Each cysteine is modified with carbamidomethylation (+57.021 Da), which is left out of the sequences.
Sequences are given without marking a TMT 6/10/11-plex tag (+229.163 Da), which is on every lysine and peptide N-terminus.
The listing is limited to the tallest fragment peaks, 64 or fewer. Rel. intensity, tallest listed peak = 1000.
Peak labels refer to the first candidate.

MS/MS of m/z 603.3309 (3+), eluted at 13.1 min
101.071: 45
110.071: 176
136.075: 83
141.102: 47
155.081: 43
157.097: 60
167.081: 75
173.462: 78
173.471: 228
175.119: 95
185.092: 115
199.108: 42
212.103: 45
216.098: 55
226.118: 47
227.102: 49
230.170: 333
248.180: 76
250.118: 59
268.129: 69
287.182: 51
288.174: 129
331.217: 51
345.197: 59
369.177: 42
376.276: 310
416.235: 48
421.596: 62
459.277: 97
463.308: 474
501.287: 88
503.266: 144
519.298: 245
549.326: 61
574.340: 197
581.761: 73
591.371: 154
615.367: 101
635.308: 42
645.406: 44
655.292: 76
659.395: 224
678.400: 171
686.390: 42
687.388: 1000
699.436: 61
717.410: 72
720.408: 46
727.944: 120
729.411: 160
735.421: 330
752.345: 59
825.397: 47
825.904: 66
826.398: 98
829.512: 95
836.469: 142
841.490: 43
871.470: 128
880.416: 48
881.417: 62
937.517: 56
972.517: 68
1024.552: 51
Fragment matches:
376.276 → y1
463.308 → y2
591.371 → y3
678.400 → y4
735.421 → y5
836.469 → y6
937.517 → y7
1024.552 → y8
331.217 → b1
519.298 → b3
687.388 → b5
871.470 → b7
972.517 → b8
574.340 → y3-NH3
287.182 → y3-H2O^2
717.410 → y5-H2O
501.287 → b3-H2O
659.395 → a5
157.097 → internal SP-CO
167.081 → internal SP-H2O
185.092 → internal SP
216.098 → internal SQ
101.071 → imm Q
230.170 → tag ion
Proposed sequence: TTSPAPSTTGSQSK
Probability correct: 99%
Modifications: only the fixed ones
Error: -1.1 ppm
Explained intensity: 59%
Bonds covered: 11 of 13
Taxon: Chaetomium thermophilum
Specificity: one end was not made by the enzyme

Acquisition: Material from Thermochaetoides thermophila was analysed. Experimental condition: strain: CGMCC 3.17990; material: mycelium; medium: CCM medium; time: 3 days growth; temperature: 30, 50 and 55 °C mixed in one TMT set; fraction: 1. The sample was digested using trypsin. Instrument used: Q Exactive Plus. Fragmentation used: HCD.